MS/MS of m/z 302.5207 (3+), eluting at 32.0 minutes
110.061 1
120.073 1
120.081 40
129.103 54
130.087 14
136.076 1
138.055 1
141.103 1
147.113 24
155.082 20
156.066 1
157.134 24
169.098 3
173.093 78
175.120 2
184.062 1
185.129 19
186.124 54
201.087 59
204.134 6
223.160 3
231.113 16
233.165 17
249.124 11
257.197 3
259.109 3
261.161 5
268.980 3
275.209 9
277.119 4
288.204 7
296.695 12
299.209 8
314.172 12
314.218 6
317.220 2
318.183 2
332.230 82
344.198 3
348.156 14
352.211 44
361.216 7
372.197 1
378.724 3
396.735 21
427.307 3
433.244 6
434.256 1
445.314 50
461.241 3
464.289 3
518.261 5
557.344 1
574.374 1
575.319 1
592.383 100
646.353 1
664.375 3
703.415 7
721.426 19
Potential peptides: {"LAEFIGKK": 0.99}
Modifications: none
Molecular formula: C43H72N10O11
Calculated monoisotopic mass: 904.5382 Da
Precursor mass error: +2.3 ppm
Intensity explained: 90%
Neutral mass: 904.540 Da
Fragment matches: {"y1": 147.113, "y2": 275.209, "y3": 332.230, "y4": 445.314, "y4²⁺": 223.160, "y5": 592.383, "y5²⁺": 296.695, "y6": 721.426, "y6²⁺": 361.216, "y7²⁺": 396.735, "b2": 185.129, "b3": 314.172, "b4": 461.241, "y1-H2O": 129.103, "y1-NH3": 130.087, "y2-H2O": 257.197, "y3-H2O": 314.218, "y4-H2O": 427.307, "y6-H2O": 703.415, "y6-H2O²⁺": 352.211, "a2": 157.134, "a4": 433.244, "AE-CO internal": 173.093, "GK internal": 186.124, "AE internal": 201.087, "FI-CO internal": 233.165, "EF-CO internal": 249.124, "EF-H2O internal": 259.109, "FI internal": 261.161, "EF internal": 277.119, "IGK internal": 299.209, "FIG internal": 318.183, "AEF internal": 348.156, "imm F": 120.081}

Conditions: The origin of the sample is Homo sapiens. Protein digestion was performed with trypsin. Precursors were fragmented using HCD.